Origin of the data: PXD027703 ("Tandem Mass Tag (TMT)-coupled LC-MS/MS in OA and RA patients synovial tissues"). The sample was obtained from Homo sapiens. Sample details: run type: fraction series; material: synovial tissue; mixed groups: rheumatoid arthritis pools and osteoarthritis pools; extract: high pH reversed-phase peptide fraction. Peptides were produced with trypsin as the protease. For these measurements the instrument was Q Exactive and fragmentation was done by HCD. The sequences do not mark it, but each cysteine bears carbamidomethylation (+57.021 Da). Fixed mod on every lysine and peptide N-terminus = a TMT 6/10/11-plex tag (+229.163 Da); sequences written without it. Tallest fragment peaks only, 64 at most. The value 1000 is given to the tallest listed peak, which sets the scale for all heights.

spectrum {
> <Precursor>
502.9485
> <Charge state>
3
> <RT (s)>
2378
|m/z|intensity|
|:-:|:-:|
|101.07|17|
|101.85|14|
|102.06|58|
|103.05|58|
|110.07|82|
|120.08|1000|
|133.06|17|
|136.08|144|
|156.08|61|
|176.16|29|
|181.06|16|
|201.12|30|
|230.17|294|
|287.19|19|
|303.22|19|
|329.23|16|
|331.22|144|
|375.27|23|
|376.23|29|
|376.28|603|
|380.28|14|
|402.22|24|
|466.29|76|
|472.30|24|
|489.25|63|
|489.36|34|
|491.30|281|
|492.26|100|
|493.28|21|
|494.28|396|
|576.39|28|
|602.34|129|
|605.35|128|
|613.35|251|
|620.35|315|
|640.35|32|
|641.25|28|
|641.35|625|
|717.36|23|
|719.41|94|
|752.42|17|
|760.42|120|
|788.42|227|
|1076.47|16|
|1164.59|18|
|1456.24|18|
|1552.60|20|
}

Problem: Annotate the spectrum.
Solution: {"y1 +K": 376.28, "y2 +D": 491.30, "y3 +E": 620.35, "y4 +V": 719.41, "b1 +T": 331.22, "b2 +Y": 494.28, "b3 +F": 641.35, "b4 +F": 788.42, "y3-H2O": 602.34, "a1": 303.22, "a2": 466.29, "a3": 613.35, "a4": 760.42, "E immonium": 102.06, "F immonium": 120.08, "Y immonium": 136.08, "whole tag": 230.17}

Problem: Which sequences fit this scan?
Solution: TYFFVEDK
P(correct): 99%